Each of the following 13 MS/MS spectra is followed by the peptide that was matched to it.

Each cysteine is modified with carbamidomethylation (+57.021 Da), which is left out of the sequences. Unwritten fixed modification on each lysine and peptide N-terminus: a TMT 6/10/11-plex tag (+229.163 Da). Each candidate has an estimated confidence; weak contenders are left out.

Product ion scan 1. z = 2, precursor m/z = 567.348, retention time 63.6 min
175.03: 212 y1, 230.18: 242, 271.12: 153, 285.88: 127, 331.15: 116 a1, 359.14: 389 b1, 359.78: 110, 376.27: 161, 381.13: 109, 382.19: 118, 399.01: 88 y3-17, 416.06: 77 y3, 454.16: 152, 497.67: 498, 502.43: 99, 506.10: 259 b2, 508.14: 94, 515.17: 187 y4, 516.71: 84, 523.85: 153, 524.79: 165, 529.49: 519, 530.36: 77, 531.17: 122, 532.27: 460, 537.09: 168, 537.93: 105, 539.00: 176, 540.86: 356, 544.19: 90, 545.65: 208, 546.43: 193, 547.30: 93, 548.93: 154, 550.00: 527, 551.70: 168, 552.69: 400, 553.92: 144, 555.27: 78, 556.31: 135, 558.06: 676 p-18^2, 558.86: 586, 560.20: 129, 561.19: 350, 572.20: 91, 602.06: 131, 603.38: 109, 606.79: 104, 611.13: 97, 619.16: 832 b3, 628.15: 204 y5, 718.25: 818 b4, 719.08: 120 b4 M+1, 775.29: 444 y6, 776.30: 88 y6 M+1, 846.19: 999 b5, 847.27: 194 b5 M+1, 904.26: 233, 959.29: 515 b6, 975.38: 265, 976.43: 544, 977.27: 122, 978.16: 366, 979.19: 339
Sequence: EFLVQLR
Match confidence: 99%
Alternative assignments: none
Protein match: E3 ubiquitin-protein ligase TRIM9 (Trim9, Q8C7M3)
Order taken from the database: none

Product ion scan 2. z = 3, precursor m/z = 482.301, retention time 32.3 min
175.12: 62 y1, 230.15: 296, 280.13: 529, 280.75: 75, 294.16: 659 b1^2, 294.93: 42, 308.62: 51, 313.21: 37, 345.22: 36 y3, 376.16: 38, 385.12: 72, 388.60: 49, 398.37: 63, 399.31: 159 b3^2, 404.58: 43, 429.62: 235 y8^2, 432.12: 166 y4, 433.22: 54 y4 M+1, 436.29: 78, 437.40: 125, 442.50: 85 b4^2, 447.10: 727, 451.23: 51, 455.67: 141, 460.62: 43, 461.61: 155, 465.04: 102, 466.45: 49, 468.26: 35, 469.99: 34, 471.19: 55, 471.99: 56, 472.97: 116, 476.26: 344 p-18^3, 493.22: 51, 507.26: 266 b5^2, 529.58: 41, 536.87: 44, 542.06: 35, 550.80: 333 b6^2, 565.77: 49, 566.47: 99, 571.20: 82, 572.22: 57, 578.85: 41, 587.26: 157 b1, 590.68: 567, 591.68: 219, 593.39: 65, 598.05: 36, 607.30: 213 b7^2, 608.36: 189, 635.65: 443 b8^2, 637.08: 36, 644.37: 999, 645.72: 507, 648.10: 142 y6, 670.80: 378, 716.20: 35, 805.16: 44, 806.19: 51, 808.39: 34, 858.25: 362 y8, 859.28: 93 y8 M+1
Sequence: KPLSESLGR
Match confidence: 99%
Alternative assignments: none
Protein match: Exosome complex component RRP4 (Exosc2, Q8VBV3)
Order taken from the database: P2-L3

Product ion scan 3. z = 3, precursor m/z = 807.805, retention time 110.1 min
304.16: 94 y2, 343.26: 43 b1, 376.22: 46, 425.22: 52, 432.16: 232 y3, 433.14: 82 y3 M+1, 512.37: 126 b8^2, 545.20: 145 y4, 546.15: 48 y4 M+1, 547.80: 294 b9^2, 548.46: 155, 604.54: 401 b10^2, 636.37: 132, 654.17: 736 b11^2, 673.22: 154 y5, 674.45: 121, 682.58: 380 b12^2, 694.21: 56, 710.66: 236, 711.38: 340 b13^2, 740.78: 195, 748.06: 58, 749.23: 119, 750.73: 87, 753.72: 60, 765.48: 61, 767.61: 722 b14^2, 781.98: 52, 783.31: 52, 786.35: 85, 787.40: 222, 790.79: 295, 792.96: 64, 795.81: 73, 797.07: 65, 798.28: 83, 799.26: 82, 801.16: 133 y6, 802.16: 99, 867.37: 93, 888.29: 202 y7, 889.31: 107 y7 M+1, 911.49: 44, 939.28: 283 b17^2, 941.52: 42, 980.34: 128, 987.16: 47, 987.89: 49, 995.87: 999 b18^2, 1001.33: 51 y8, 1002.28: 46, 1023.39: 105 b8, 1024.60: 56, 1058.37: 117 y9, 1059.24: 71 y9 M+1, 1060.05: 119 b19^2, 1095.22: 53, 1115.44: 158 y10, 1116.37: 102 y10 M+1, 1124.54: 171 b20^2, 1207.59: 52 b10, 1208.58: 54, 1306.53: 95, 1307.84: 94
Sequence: LPQLSAAIALVGGISQQLQER
Match confidence: 90%
Alternative assignments: none
Protein match: Tripartite motif-containing protein 3 (Trim3, Q9R1R2)
Order taken from the database: P2-I8

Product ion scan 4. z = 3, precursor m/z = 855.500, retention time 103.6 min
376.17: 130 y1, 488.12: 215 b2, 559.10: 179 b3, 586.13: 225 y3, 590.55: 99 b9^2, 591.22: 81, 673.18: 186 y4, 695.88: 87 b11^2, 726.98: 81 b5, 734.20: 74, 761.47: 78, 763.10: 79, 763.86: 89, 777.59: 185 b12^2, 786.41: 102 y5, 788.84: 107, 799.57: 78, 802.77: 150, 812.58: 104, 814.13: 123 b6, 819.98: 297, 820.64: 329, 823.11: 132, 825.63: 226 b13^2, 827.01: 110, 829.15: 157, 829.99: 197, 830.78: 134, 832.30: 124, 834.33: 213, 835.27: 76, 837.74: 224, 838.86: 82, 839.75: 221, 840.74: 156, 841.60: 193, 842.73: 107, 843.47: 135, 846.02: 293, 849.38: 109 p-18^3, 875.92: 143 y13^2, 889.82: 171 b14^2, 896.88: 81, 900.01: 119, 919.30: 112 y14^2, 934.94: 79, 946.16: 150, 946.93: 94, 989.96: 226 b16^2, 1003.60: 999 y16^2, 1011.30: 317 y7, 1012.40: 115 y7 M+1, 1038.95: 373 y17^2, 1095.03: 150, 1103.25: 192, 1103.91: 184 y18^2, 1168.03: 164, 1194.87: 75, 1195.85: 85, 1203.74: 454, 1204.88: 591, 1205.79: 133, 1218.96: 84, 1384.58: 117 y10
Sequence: EEAPASPLRPLYPQISPLK
Match confidence: 99%
Alternative assignments: none
Protein match: Forkhead box protein K1 (Foxk1, P42128)
Order taken from the database: P4-A5, P7-R9, P10-L11, P17-L18

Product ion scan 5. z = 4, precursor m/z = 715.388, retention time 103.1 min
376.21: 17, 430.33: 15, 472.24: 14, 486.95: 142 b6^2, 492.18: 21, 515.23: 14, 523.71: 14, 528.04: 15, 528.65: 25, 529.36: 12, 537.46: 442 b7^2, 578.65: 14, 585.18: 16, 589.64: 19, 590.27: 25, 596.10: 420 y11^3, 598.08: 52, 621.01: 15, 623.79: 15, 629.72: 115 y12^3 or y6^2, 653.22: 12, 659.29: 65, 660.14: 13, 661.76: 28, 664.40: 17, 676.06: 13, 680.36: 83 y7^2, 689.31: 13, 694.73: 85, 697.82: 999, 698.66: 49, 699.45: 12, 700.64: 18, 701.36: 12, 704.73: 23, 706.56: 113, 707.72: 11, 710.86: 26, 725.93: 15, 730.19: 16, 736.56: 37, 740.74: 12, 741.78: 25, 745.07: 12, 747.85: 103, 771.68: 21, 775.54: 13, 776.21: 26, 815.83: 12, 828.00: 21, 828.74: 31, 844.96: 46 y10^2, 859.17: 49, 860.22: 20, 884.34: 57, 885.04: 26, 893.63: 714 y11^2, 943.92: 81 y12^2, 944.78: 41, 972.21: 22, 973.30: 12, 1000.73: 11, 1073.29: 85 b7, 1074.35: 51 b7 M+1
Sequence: LEICNLTPDTLTCDSYKK
Match confidence: 99%
Alternative assignments: none
Order taken from the database: L1-L6, D9-L11, T12-K18

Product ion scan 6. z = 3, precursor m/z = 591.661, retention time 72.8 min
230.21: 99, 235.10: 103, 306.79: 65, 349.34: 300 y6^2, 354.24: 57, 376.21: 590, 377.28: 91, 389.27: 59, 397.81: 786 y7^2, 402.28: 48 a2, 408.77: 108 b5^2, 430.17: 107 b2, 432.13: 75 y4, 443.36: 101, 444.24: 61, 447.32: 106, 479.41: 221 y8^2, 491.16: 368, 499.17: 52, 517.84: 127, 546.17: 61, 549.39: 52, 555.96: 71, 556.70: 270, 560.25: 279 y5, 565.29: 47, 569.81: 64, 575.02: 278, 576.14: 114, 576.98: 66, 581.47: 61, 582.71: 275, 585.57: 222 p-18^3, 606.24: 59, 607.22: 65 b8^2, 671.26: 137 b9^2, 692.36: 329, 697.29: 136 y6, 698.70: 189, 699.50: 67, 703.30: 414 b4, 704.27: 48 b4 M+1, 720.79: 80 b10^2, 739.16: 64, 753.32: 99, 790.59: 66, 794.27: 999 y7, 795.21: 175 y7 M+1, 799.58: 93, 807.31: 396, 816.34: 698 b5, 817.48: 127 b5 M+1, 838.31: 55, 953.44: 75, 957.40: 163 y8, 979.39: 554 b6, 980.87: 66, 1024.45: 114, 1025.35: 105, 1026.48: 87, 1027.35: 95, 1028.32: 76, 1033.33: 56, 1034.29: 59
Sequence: VTCLLYPHQVSAR
Match confidence: 99%
Alternative assignments: none
Protein match: WD repeat-containing protein 7 (Wdr7, Q920I9)
Order taken from the database: V1-T2, C3-L4, S11-R13

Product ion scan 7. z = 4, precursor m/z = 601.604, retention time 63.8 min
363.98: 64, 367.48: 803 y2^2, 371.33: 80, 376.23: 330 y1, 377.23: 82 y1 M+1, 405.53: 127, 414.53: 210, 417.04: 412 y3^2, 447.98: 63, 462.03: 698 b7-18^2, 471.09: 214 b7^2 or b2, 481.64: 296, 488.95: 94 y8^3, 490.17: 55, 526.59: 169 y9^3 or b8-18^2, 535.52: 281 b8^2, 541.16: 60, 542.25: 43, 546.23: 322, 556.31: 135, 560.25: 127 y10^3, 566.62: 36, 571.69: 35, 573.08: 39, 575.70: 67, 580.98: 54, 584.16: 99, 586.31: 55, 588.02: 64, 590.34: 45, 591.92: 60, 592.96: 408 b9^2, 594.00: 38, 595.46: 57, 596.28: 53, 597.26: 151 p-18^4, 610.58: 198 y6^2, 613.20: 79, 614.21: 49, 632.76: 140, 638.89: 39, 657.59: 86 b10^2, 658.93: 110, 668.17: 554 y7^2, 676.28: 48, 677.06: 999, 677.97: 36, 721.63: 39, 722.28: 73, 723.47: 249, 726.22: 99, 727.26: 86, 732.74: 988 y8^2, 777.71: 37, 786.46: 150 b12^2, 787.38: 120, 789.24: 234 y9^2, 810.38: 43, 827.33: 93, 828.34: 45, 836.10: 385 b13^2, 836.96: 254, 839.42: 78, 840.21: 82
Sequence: QLAALTLEDEEEVKK
Match confidence: 99%
Alternative assignments: none
Order taken from the database: Q1-L5

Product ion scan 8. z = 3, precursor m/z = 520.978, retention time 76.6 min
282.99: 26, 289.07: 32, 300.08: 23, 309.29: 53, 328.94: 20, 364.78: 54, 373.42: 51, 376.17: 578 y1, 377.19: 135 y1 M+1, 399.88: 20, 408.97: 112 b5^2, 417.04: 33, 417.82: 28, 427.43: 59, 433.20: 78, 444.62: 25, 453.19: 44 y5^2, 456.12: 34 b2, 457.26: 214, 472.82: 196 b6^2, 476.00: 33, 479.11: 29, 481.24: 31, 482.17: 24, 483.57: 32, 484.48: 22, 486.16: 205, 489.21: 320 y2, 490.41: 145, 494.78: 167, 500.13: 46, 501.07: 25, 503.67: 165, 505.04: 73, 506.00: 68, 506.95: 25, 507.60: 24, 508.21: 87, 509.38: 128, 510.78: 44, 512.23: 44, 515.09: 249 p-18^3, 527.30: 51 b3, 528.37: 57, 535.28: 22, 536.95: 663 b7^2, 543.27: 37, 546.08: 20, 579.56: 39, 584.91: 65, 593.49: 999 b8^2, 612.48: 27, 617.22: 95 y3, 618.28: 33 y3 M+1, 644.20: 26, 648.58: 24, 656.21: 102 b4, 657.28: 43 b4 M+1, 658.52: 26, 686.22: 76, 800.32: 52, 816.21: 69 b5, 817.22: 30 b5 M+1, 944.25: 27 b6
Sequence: LIAECQQLK
Match confidence: 99%
Alternative assignments: none
Protein match: Serine/threonine-protein kinase SIK3 (Sik3, Q6P4S6)
Order taken from the database: L1-I2

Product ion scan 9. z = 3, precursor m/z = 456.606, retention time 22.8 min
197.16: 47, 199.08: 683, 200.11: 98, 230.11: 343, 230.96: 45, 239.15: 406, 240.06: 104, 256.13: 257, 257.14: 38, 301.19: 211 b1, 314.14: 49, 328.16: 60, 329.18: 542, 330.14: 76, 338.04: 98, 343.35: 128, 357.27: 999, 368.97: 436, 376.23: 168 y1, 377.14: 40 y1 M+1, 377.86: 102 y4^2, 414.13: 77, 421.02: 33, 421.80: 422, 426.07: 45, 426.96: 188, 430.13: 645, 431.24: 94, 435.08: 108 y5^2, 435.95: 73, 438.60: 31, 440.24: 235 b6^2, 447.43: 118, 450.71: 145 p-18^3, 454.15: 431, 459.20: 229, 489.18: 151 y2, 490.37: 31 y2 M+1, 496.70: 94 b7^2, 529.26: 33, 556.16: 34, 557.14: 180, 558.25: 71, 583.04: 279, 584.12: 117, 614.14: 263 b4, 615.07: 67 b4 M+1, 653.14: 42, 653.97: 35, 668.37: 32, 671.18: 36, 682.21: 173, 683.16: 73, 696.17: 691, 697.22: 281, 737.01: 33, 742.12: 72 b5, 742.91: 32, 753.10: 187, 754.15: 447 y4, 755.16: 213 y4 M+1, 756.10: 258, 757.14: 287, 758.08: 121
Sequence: APTDQHIK
Match confidence: 95%
Alternative assignments: none
Protein match: Collagen alpha-1(IX) chain (Col9a1, Q05722)
Order taken from the database: P2-T3

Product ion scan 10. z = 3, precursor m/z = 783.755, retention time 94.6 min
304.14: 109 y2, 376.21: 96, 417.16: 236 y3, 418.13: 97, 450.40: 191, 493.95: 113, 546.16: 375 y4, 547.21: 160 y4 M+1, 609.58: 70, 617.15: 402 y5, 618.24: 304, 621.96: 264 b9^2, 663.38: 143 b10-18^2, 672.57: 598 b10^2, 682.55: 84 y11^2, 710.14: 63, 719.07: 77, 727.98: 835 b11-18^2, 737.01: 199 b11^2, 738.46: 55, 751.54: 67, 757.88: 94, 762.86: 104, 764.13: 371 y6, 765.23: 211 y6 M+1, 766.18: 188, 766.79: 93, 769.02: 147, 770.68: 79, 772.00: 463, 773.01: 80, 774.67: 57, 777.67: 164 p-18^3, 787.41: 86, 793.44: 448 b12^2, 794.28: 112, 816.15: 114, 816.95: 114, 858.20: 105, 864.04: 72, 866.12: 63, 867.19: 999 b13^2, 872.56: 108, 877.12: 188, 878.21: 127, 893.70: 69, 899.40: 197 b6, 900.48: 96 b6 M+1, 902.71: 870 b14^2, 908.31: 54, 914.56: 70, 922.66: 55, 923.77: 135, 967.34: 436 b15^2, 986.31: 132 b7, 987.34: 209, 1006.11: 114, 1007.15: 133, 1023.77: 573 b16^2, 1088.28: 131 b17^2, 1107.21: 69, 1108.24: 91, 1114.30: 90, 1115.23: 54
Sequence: VLSEQLSQQTELFAEIER
Match confidence: 99%
Alternative assignments: none
Protein match: Microtubule-actin cross-linking factor 1, isoforms 1/2/3/4 (Macf1, Q9QXZ0)
Order taken from the database: V1-L6

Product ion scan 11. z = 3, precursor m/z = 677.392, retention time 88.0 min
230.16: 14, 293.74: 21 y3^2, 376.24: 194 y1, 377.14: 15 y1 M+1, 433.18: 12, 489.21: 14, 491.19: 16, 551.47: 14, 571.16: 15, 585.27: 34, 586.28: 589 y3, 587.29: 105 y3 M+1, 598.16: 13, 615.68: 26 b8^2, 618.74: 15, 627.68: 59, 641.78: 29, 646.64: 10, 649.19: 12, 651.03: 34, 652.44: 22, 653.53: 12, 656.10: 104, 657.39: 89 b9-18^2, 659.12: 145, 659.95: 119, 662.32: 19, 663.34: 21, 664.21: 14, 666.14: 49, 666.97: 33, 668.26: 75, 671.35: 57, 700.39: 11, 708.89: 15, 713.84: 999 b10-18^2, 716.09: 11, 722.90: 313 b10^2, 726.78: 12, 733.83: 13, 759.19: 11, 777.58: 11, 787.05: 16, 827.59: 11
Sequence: IECDIQLETIPLK
Match confidence: 90%
Alternative assignments: none
Protein match: Vacuolar protein sorting 13D (Vps13d, B1ART2)
Order taken from the database: I1-E8, T9-I10, P11-L12

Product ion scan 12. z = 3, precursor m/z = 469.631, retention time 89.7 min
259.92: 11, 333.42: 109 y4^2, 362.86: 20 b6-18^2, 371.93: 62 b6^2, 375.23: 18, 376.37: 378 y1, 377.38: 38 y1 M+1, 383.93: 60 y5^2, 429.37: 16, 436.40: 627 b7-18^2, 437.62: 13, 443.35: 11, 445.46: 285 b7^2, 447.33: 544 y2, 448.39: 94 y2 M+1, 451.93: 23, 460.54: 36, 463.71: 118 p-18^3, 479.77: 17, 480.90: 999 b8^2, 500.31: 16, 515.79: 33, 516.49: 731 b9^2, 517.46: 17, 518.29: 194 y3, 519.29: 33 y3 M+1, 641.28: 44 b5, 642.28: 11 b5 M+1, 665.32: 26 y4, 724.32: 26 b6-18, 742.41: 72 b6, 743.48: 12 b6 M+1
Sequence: ALAGVTFAAK
Match confidence: 99%
Alternative assignments: none
Protein match: BAR/IMD domain-containing adapter protein 2 (Baiap2, Q8BKX1)
Order taken from the database: A1-V5

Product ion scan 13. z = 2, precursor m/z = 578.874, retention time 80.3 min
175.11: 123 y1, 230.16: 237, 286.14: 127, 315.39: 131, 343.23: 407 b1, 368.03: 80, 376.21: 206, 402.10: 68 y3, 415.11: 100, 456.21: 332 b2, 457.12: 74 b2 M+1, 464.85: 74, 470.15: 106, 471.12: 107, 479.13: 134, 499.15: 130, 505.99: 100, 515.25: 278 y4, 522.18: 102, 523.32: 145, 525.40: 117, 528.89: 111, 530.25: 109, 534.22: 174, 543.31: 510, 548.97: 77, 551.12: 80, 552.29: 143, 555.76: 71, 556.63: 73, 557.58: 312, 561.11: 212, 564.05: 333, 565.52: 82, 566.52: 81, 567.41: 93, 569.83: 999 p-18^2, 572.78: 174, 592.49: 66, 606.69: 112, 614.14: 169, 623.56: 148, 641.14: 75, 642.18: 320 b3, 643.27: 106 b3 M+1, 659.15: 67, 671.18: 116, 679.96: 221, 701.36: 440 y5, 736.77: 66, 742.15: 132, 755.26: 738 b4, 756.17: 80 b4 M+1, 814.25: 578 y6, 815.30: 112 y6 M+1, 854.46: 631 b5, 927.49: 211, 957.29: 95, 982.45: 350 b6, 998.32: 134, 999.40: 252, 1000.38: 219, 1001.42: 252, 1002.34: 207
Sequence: LLWIVQR
Match confidence: 98%
Alternative assignments: none
Protein match: Leucine-rich repeat and immunoglobulin-like domain-containing nogo receptor-interacting protein 3 (Lingo3, Q6GQU6)
Order taken from the database: none

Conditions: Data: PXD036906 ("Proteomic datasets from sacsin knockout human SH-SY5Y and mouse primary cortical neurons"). Organism(s): Mus musculus. The study asks how loss of sacsin, the protein mutated in the inherited cerebellar ataxia ARSACS, causes cellular deficits. Sacsin knockout and wild type human SH-SY5Y cells and mouse primary cortical neurons were profiled by proteome, phosphoproteome, kinome and surfaceome analyses. The single run here is a TMT-multiplexed primary neuron proteome search result that combines both genotypes. Protein cleavage by trypsin. Peptides were fragmented with CID. Fragment masses are of low resolution, good to about 0.5 m/z.